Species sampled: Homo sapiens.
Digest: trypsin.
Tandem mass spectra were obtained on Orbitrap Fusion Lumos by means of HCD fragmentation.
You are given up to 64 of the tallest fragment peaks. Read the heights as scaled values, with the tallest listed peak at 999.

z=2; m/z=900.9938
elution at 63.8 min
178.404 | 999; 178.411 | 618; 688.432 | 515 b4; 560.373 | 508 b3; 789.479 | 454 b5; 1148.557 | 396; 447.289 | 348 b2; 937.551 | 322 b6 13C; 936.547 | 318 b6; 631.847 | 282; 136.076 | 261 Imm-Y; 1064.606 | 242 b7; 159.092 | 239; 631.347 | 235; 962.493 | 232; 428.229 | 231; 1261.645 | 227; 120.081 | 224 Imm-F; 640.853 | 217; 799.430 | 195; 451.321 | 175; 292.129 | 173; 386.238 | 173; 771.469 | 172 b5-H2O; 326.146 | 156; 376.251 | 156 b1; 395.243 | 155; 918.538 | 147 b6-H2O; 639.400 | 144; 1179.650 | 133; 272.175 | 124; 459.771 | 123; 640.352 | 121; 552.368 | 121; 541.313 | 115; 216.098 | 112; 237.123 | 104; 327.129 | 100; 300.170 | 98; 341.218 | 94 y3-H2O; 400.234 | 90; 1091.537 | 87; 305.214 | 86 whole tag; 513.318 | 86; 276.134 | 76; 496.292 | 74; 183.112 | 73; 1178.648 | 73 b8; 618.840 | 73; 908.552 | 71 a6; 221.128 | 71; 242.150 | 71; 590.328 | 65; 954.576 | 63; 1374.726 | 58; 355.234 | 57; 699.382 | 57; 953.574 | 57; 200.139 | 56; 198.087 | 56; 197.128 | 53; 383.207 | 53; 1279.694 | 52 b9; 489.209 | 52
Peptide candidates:
- [TMTpro]-AAIQTFQNTYQVL [high, 99%]
Intensity explained: 36%; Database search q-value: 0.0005; From protein: U5 small nuclear ribonucleoprotein 40 kDa protein (SNRNP40, Q96DI7); Location: 185-197; Species: Homo sapiens; Observed mass: 1799.973 Da; Order not fixed by the main ion series: Y10-L13